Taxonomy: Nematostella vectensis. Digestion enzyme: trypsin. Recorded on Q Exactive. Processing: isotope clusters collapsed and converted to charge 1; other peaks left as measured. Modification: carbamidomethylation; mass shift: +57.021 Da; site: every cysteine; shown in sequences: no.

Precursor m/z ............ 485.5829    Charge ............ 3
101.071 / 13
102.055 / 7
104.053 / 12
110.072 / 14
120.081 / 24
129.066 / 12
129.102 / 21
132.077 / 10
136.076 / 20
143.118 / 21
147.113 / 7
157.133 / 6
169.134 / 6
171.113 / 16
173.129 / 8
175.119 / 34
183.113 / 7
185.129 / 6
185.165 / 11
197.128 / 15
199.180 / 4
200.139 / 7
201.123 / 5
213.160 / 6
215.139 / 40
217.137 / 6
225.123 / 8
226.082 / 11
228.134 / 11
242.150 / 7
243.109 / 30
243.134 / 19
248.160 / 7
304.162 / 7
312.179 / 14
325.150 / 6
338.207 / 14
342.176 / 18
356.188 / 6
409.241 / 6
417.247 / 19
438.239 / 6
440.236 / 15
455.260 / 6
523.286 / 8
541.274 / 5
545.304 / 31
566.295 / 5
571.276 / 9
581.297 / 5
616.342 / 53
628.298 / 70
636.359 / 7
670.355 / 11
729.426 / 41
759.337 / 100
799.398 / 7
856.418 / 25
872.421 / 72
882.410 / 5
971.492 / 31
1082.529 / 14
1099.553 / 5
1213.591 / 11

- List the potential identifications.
  AGLNQVIMGMQHR - 99%

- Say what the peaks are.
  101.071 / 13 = a2
102.055 / 7 = unknown
104.053 / 12 = Imm-M
110.072 / 14 = Imm-H
120.081 / 24 = unknown
129.066 / 12 = b2
129.102 / 21 = unknown
132.077 / 10 = unknown
136.076 / 20 = unknown
143.118 / 21 = int(GL-28)
147.113 / 7 = unknown
157.133 / 6 = unknown
169.134 / 6 = unknown
171.113 / 16 = int(GL)
173.129 / 8 = unknown
175.119 / 34 = y1
183.113 / 7 = unknown
185.129 / 6 = unknown
185.165 / 11 = int(VI-28)
197.128 / 15 = unknown
199.180 / 4 = unknown
200.139 / 7 = int(LN-28)
201.123 / 5 = unknown
213.160 / 6 = int(VI)
215.139 / 40 = unknown
217.137 / 6 = unknown
225.123 / 8 = unknown
226.082 / 11 = unknown
228.134 / 11 = int(LN)
242.150 / 7 = b3
243.109 / 30 = int(NQ)
243.134 / 19 = unknown
248.160 / 7 = unknown
304.162 / 7 = unknown
312.179 / 14 = y2
325.150 / 6 = unknown
338.207 / 14 = unknown
342.176 / 18 = int(NQV)
356.188 / 6 = unknown
409.241 / 6 = unknown
417.247 / 19 = unknown
438.239 / 6 = unknown
440.236 / 15 = y3
455.260 / 6 = int(LNQV)
523.286 / 8 = unknown
541.274 / 5 = unknown
545.304 / 31 = unknown
566.295 / 5 = b6-17
571.276 / 9 = y4
581.297 / 5 = unknown
616.342 / 53 = unknown
628.298 / 70 = y5
636.359 / 7 = unknown
670.355 / 11 = unknown
729.426 / 41 = unknown
759.337 / 100 = y6
799.398 / 7 = unknown
856.418 / 25 = unknown
872.421 / 72 = y7
882.410 / 5 = unknown
971.492 / 31 = y8
1082.529 / 14 = y9-17
1099.553 / 5 = y9
1213.591 / 11 = y10

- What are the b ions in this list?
  b2 and b3.

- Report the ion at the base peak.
  What appears at m/z 759.337 is y6, namely the last 6 residues (MGMQHR), charge 1+.